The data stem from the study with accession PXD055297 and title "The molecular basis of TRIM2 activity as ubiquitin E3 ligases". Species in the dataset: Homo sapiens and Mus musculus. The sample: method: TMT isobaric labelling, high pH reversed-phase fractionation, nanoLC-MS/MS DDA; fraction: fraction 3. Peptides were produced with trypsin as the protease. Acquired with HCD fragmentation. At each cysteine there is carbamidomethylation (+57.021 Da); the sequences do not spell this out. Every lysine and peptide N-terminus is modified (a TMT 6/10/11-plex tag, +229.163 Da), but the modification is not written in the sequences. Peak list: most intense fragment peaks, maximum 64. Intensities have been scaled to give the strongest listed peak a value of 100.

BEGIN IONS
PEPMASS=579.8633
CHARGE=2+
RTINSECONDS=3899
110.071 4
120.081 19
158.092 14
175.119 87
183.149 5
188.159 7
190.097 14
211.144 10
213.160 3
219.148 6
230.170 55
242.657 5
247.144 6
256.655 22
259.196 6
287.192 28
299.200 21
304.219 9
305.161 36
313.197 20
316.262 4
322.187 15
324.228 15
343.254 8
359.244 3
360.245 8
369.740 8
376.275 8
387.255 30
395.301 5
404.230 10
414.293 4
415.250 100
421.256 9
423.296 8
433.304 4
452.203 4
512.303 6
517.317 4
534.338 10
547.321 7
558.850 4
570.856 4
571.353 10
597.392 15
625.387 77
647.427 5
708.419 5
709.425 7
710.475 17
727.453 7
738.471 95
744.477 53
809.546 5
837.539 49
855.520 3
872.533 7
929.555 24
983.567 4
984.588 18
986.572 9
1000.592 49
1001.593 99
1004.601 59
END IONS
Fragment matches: Imm-F = 120.081 | y1-17 = 158.092 | y1 = 175.119 | internal PL-28 = 183.149 | internal PL = 211.144 | internal LV = 213.160 | internal VF-28 = 219.148 | cleaved tag = 230.170 | internal VF = 247.144 | a1 = 259.196 | b1 = 287.192 | y2-17 = 305.161 | y2 = 322.187 | internal PLL = 324.228 | a2 = 387.255 | y3-17 = 404.230 | b2 = 415.250 | y3 = 421.256 | internal PLLV = 423.296 | b3 = 512.303 | y4-17 = 517.317 | y4 = 534.338 | precursor-18^2+ = 570.856 | precursor-17^2+ = 571.353 | a4 = 597.392 | b4 = 625.387 | y5 = 647.427 | a5 = 710.475 | y6-17 = 727.453 | b5 = 738.471 | y6 = 744.477 | a6 = 809.546 | b6 = 837.539 | y7 = 872.533
ID: GQPLLVFR
Chance of being right: 0.99
Mods: only the fixed ones
Molecular formula: C52[13C]4H92N13[15N]O12
Error: -0.3 ppm
Matched intensity: 65%
Bonds covered: 7 of 7
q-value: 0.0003
Source protein: D-3-phosphoglycerate dehydrogenase (Phgdh, Q61753)
Location: 462-469
Protein's organism: Mus musculus
Neutral mass: 1157.712 Da